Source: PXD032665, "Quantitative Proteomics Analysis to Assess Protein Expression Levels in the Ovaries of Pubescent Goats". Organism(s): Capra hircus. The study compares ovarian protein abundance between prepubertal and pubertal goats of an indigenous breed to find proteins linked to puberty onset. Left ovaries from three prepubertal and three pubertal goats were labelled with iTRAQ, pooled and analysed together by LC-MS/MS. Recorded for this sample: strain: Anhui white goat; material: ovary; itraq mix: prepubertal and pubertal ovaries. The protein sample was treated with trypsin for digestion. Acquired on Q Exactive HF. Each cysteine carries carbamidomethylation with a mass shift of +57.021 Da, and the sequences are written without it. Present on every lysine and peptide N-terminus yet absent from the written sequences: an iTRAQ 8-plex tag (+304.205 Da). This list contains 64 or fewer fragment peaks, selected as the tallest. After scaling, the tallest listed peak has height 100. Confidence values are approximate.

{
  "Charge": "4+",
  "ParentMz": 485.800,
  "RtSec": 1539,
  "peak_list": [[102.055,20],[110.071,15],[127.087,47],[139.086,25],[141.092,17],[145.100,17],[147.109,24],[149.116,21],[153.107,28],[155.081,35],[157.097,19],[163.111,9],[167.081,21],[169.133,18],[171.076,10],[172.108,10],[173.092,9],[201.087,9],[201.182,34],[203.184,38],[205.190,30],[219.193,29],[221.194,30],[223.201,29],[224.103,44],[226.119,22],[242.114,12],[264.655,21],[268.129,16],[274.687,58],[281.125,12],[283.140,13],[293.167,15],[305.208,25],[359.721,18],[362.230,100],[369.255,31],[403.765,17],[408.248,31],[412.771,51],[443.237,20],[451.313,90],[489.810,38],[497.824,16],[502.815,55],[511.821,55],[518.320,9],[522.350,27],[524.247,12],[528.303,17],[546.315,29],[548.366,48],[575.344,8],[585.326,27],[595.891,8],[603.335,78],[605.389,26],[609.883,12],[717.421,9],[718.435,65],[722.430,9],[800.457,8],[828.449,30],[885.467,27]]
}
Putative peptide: KSPTPVAEAK - very high
Mods: only the fixed ones | Formula: C66[13C]21H150N21[15N]3O24 | Bond coverage: 6 of 9 | From protein: Microtubule associated protein 1B (MAP1B, A0A452EI94) | Protein's organism: Capra hircus | Observed mass: 1939.171 Da | Order not fixed by the main ion series: P3-T4, P5-V6, A7-E8
Fragment assignments: 451.313 [y1]; 522.350 [y2]; 722.430 [y4]; 369.255 [b1²⁺]; 412.771 [b2²⁺]; 511.821 [b4²⁺]; 609.883 [b6²⁺]; 403.765 [b2-H2O²⁺]; 502.815 [b4-H2O²⁺]; 102.055 [E immonium]; 305.208 [intact tag]